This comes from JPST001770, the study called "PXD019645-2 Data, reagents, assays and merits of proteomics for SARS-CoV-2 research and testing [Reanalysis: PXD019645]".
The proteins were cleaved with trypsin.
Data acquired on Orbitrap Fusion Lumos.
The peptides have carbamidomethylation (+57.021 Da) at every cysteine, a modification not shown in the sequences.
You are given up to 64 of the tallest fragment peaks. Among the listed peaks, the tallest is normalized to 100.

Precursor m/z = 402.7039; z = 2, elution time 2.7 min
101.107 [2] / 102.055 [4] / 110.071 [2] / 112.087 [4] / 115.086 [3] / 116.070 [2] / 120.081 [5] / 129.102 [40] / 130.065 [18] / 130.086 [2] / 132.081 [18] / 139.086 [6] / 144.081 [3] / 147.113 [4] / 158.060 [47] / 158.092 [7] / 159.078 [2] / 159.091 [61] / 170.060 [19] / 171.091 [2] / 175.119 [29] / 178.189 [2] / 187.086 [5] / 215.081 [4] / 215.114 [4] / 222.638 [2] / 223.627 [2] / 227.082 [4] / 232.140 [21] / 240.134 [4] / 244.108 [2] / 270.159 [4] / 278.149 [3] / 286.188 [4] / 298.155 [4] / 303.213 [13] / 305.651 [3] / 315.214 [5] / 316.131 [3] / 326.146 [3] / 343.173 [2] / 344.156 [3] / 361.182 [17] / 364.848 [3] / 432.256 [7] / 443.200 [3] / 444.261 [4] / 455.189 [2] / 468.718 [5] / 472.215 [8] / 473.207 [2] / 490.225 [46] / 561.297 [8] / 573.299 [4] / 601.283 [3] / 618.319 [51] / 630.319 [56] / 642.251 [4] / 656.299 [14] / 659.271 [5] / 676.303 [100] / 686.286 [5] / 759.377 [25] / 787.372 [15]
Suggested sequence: WGEVTGR
Match confidence: 99%
Competing matches: -
Modifications: none
Calculated monoisotopic mass: 803.3926 Da
Share of listed intensity explained: 27%
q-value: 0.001
Observed mass: 803.393 Da
Stretches of unproven order: none
Matched peaks: 102.06 (immonium E), 112.09 (immonium R-NH3), 158.09 (y1-NH3), 159.09 (immonium W), 175.12 (y1), 215.11 (y2-NH3), 232.14 (y2), 244.11 (b2), 432.26 (y4), 472.22 (b4), 561.30 (y5), 618.32 (y6)